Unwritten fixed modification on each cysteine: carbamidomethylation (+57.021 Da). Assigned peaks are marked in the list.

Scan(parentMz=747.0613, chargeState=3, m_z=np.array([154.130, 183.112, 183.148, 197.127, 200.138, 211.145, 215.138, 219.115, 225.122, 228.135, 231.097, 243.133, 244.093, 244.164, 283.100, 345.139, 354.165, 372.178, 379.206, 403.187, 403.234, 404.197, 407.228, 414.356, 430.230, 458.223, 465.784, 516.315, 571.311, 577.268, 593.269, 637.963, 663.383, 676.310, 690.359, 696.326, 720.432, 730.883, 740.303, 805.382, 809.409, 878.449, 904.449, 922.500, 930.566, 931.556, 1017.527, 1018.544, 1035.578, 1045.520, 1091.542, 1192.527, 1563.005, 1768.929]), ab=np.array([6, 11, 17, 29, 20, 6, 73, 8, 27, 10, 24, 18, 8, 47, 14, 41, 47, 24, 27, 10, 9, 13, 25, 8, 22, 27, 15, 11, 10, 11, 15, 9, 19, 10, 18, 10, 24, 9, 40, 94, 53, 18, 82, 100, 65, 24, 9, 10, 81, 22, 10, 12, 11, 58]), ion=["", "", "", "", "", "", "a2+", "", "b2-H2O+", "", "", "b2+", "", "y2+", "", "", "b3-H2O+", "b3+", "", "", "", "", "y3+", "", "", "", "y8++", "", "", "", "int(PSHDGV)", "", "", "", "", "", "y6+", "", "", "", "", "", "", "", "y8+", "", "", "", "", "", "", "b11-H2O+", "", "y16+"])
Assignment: EIEVPSHDGVM(+15.99)VPLSIIYPK
Match probability: 0.90
Next best: n/a
PTMs: oxidation on M11
Calculated mass: 2238.1606 Da
Precursor mass error: +0.7 ppm
Bonds covered: 7 of 19
Protein: prolyl oligopeptidase (SAMN05444388_102614, A0A1M5JMP6)
Position in protein: 453-472
Organism: Flavobacterium johnsoniae
Order not fixed by the main ion series: E1-I2, P5-V12, P13-L14, S15-I17, P19-K20

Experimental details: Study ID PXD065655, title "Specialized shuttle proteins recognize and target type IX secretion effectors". The specimen is from Flavobacterium johnsoniae. The sample: strain: CJ1827 (streptomycin-resistant derivative of ATCC 17061); material: cell lysate; medium: Casitone Yeast Extract (CYE); extract: anti-GFP co-immunoprecipitation after DSSO cross-linking. Proteolysis: trypsin. Acquisition was done on Q Exactive Plus. These are deconvoluted peaks, so an ion of higher charge, the precursor included, can appear at its 1+ m/z.